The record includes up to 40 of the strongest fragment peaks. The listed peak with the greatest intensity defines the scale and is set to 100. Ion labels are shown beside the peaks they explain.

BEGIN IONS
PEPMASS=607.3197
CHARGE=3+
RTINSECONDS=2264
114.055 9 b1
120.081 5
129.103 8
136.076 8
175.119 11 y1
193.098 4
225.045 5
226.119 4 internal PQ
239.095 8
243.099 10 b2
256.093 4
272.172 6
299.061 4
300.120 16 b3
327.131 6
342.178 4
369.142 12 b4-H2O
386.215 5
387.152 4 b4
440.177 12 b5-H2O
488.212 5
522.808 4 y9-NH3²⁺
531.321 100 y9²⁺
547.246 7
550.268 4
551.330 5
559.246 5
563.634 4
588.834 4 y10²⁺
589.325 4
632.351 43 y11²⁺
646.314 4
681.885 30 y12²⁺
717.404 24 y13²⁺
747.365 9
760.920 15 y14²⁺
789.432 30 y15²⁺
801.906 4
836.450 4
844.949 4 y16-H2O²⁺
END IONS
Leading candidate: [Acetyl]-AEGSAVSDPQHAARLLR
Reliability: high, 99%
Close rivals: none in contention
Modified residues: acetylation on the N-terminus
Molecular formula: C76H126N26O26
Mass error: +2.0 ppm
Share of listed intensity explained: 73%
Bond coverage: 9 of 16
Protein match: Gigaxonin (GAN, Q9H2C0)
Taxon: Homo sapiens
Observed mass: 1818.937 Da
Residues whose order the peaks leave open: P9-L16

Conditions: Organism: Homo sapiens. enzyme=trypsin. Precursors were fragmented using HCD.